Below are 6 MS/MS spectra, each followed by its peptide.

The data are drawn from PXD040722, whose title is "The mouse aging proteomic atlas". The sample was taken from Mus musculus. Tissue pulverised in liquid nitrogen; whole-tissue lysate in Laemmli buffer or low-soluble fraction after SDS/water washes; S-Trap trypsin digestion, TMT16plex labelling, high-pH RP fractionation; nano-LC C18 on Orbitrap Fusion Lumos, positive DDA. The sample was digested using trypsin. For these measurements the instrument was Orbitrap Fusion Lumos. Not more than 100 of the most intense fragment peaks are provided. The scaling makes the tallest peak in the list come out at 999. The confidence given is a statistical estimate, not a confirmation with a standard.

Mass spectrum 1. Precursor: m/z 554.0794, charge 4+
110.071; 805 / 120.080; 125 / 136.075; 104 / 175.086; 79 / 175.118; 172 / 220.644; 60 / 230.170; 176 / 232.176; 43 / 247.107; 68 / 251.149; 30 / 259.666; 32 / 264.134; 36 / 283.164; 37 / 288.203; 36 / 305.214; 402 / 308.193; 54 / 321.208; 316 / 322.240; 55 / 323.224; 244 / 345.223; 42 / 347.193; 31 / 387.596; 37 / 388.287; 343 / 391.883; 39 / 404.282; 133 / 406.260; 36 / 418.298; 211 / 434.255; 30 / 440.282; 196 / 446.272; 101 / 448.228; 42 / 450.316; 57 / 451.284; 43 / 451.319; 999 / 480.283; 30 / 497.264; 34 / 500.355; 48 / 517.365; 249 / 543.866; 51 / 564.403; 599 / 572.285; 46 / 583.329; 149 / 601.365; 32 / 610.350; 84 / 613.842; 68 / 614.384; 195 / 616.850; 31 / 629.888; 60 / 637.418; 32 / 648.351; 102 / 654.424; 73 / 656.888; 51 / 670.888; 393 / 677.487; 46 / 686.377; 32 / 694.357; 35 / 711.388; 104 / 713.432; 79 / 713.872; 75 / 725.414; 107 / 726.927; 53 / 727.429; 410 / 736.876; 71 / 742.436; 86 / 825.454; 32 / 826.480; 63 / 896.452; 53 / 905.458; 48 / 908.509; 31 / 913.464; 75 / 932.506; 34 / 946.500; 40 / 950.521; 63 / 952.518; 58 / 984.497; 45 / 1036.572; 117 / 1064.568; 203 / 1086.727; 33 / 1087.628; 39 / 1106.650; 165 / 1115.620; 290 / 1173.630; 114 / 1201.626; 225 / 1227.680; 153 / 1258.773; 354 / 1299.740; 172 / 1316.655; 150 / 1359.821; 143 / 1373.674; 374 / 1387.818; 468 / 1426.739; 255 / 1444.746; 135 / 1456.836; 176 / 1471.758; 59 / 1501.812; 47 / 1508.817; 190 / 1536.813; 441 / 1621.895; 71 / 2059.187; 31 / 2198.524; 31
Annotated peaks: 451.319 is y_1 | 564.403 is y_2 | 677.487 is y_3 | 826.480 is y_4 | 418.298 is b_1 | 517.365 is b_2 | 654.424 is b_3 | 1086.727 is b_4 | 543.866 is b_4^2 | 1258.773 is b_6 | 629.888 is b_6^2 | 1387.818 is b_7 | 1536.813 is b_8 | 825.454 is b_9^2 | 1359.821 is a_7 | 1508.817 is a_8 | 110.071 is imm. H | 305.214 is whole tag
Candidates, best first:
1) [+304.2071]-IVHK[+304.2071]GDEC[+45.9877]ILK[+304.2071], probability 0.90

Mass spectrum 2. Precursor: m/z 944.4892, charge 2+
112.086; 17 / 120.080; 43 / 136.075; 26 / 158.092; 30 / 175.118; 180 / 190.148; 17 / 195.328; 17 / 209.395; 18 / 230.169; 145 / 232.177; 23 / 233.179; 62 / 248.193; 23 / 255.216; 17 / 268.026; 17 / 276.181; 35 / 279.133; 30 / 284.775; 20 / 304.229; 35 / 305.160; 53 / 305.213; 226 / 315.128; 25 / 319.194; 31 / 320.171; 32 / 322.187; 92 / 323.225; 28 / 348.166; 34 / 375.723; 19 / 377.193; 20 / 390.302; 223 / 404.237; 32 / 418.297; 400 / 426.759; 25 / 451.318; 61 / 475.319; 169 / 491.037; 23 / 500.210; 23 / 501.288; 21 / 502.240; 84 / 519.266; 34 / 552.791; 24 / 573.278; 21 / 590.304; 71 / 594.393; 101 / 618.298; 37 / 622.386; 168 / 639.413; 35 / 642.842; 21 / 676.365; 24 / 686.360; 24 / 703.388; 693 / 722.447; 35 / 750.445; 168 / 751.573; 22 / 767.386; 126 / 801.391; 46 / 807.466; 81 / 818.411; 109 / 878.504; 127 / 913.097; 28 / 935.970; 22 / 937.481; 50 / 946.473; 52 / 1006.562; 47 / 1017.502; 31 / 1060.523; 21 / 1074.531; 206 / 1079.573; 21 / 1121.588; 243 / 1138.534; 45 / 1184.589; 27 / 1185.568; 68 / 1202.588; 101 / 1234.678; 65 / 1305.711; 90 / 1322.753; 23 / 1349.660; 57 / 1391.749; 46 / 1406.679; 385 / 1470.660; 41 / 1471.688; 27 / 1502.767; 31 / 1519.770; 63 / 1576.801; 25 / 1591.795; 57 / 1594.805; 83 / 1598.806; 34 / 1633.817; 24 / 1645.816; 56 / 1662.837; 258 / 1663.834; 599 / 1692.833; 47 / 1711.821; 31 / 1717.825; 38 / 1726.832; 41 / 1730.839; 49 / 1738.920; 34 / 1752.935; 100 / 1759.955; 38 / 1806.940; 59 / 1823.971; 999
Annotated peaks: 175.118 is y_1 | 322.187 is y_2 | 767.386 is y_6 | 1138.534 is y_10 | 418.297 is b_1 | 475.319 is b_2 | 622.386 is b_3 | 750.445 is b_4 | 807.466 is b_5 | 878.504 is b_6 | 1006.562 is b_7 | 1121.588 is b_8 | 1234.678 is b_9 | 1305.711 is b_10 | 158.092 is y_1-NH3 | 305.160 is y_2-NH3 | 519.266 is y_4-CH4SO | 590.304 is y_5-CH4SO | 703.388 is y_6-CH4SO | 818.411 is y_7-CH4SO | 946.473 is y_8-CH4SO | 1017.502 is y_9-CH4SO | 1074.531 is y_10-CH4SO | 1202.588 is y_11-CH4SO | 1349.660 is y_12-CH4SO | 1406.679 is y_13-CH4SO | 390.302 is a_1 | 594.393 is a_3 | 722.447 is a_4 | 935.970 is precursor-NH3^2 | 315.128 is int(AQD) | 112.086 is imm. R-NH3 | 120.080 is imm. F | 305.213 is whole tag
Candidates, best first:
1) (+304.21)-LGFQGAQDLANM(+15.99)FR, probability 0.99

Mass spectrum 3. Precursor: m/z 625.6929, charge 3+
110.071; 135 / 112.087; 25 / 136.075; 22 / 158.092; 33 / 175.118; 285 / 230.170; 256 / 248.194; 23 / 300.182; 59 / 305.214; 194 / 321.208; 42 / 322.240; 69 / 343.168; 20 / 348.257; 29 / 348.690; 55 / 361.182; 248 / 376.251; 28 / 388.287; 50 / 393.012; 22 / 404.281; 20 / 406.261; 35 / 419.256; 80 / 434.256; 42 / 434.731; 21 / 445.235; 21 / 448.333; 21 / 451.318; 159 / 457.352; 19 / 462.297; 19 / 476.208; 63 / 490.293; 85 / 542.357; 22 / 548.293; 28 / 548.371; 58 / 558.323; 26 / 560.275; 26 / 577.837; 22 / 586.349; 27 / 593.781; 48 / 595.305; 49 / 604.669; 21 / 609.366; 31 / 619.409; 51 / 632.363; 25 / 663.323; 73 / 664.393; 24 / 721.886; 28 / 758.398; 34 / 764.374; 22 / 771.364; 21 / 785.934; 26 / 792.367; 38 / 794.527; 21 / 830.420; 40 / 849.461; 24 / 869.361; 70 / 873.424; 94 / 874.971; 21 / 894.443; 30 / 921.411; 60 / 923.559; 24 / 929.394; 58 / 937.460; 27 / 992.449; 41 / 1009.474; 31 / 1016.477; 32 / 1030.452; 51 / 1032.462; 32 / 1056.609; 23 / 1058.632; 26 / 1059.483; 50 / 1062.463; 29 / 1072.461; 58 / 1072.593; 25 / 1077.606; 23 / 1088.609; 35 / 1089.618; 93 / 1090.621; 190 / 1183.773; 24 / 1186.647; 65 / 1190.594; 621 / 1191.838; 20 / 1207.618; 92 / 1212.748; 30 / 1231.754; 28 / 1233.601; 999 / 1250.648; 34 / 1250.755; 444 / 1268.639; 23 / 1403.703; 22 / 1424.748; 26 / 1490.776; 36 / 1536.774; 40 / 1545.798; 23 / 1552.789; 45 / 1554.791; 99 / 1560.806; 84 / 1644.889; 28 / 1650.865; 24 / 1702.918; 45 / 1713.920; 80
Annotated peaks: 451.318 is y_1 | 542.357 is y_4^2 | 1212.748 is y_5 | 664.393 is y_6^2 | 434.256 is b_1 | 548.293 is b_2 | 663.323 is b_3 | 792.367 is b_4 | 921.411 is b_5 | 992.449 is b_6 | 1424.748 is b_7 | 406.261 is a_1 | 764.374 is a_4 | 305.214 is whole tag
Candidates, best first:
1) (+304.21)-ENDEEAK(+304.21)K(+304.21), probability 0.90

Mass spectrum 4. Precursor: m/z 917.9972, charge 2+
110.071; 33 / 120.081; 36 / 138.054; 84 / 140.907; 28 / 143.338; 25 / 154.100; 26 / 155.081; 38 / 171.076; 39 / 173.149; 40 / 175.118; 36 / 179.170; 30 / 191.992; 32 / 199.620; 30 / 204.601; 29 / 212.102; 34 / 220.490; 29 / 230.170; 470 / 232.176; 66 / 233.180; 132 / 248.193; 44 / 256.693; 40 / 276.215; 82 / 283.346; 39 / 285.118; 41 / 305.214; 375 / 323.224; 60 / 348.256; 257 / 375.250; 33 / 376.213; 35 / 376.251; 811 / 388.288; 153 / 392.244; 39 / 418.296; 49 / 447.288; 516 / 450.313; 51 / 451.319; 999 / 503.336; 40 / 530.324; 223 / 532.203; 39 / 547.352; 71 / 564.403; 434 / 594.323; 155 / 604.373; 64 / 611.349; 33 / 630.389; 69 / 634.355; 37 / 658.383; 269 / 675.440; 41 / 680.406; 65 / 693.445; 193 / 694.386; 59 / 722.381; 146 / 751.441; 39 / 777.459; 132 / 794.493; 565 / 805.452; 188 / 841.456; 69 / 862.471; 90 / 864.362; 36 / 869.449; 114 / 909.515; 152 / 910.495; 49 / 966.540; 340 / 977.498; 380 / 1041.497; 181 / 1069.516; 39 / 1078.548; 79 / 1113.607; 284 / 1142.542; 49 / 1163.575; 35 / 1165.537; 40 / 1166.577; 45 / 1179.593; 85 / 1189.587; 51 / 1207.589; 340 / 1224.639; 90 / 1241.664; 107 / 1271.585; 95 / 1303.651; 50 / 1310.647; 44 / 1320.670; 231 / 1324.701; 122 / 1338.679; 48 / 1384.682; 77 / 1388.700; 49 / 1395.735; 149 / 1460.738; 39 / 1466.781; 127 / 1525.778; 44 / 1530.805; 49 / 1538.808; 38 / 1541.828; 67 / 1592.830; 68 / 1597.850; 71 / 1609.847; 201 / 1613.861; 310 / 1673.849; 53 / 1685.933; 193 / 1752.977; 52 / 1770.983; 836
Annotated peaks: 451.319 is y_1 | 564.403 is y_2 | 693.445 is y_3 | 794.493 is y_4 | 909.515 is y_5 | 966.540 is y_6 | 1113.607 is y_7 | 1241.664 is y_8 | 1388.700 is y_9 | 376.251 is b_1 | 447.288 is b_2 | 594.323 is b_3 | 722.381 is b_4 | 869.449 is b_5 | 1041.497 is b_7 | 1142.542 is b_8 | 1271.585 is b_9 | 1384.682 is b_10 | 675.440 is y_3-H2O | 777.459 is y_4-NH3 | 1224.639 is y_8-NH3 | 1324.701 is y_9-CH4SO | 1395.735 is y_10-CH4SO | 530.324 is b_3-CH4SO | 658.383 is b_4-CH4SO | 805.452 is b_5-CH4SO | 862.471 is b_6-CH4SO | 977.498 is b_7-CH4SO | 1078.548 is b_8-CH4SO | 1207.589 is b_9-CH4SO | 1320.670 is b_10-CH4SO | 348.256 is a_1 | 694.386 is a_4 | 841.456 is a_5 | 120.081 is imm. F | 305.214 is whole tag
Candidates, best first:
1) (+304.21)-AAM(+15.99)QFGDTEIK(+304.21), probability 0.99

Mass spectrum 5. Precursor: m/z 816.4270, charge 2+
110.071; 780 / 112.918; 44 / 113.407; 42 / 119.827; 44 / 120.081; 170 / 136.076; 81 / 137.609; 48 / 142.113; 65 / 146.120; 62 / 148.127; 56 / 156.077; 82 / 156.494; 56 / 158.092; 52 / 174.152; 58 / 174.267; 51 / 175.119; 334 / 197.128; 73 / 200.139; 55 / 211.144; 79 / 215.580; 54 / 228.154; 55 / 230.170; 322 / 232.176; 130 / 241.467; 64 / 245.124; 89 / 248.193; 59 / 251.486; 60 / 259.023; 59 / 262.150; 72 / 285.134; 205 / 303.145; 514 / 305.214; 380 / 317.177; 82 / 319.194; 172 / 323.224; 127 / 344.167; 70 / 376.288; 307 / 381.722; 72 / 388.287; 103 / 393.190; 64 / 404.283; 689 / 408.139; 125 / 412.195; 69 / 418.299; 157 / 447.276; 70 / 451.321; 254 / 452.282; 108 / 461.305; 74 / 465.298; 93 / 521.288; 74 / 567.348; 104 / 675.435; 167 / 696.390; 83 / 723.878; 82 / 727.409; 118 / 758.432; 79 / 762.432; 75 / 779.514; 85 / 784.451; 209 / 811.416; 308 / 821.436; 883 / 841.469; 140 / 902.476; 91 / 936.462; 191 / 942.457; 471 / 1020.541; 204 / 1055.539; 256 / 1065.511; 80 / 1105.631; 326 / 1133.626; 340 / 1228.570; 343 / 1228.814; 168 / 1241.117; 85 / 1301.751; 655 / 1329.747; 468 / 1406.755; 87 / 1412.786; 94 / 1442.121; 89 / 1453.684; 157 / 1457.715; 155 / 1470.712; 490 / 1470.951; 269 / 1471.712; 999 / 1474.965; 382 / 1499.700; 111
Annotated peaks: 175.119 is y_1 | 262.150 is y_2 | 393.190 is y_3 | 821.436 is y_7 | 936.462 is y_8 | 1065.511 is y_9 | 1228.570 is y_10 | 404.283 is b_1 | 567.348 is b_2 | 696.390 is b_3 | 811.416 is b_4 | 942.457 is b_5 | 1055.539 is b_6 | 158.092 is y_1-NH3 | 245.124 is y_2-NH3 | 376.288 is a_1 | 408.139 is int(YED) | 136.076 is imm. Y | 305.214 is whole tag
Candidates, best first:
1) (+304.21)-VYEDMILAMSR, probability 0.99

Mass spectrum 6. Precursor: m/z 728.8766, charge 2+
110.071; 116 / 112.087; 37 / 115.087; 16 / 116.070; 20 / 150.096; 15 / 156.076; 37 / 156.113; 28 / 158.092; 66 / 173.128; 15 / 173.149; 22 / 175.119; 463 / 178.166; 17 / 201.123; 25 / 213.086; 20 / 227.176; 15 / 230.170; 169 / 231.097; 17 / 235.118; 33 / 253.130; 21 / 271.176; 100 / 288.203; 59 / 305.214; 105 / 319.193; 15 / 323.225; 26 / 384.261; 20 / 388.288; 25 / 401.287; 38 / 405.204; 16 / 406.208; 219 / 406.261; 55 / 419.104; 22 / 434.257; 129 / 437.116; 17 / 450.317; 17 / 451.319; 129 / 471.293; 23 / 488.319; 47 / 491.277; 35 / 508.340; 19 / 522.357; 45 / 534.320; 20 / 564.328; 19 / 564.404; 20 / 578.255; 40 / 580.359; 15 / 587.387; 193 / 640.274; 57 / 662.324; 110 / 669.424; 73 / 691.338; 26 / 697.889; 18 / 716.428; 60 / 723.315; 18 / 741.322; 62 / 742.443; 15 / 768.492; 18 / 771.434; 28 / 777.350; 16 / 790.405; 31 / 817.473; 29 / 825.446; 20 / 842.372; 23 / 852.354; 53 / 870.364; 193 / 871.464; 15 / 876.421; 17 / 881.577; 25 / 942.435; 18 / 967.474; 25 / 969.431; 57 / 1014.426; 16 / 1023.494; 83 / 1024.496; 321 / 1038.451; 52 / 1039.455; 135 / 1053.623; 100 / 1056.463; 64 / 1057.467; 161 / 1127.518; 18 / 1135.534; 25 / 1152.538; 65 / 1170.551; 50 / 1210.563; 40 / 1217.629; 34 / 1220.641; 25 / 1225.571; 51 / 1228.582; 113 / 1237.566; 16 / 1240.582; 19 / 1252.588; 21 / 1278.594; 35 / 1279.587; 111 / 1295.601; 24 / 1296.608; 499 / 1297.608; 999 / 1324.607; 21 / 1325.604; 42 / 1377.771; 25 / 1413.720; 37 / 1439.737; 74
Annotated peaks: 175.119 is y_1 | 288.203 is y_2 | 401.287 is y_3 | 488.319 is y_4 | 587.387 is y_5 | 716.428 is y_6 | 817.473 is y_7 | 1023.494 is y_9 | 434.257 is b_1 | 491.277 is b_2 | 640.274 is b_3 | 741.322 is b_4 | 870.364 is b_5 | 969.431 is b_6 | 1056.463 is b_7 | 158.092 is y_1-NH3 | 271.176 is y_2-NH3 | 384.261 is y_3-NH3 | 471.293 is y_4-NH3 | 723.315 is b_4-H2O | 852.354 is b_5-H2O | 1038.451 is b_7-H2O | 406.261 is a_1 | 842.372 is a_5 | 437.116 is int(GC[+45.9877]TE) | 112.087 is imm. R-NH3 | 305.214 is whole tag
Candidates, best first:
1) [+304.2071]-EGC[+45.9877]TEVSLLR, probability 0.90